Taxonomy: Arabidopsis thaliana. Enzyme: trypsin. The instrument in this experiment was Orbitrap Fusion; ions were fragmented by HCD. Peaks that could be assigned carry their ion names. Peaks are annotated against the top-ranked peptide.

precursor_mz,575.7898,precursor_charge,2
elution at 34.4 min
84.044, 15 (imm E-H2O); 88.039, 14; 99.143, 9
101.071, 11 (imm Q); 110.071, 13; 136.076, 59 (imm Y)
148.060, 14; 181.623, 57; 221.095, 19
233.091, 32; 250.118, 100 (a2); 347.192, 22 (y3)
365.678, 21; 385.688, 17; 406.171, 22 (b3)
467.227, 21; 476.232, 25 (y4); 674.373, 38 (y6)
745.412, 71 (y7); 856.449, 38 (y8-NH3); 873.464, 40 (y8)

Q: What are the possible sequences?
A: NYQAVVEAEK
Assignment confidence: firm
Other possibilities: none close

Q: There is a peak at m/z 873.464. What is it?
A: m/z 873.464 corresponds to y8, i.e. the last 8 residues (QAVVEAEK), charge 1+.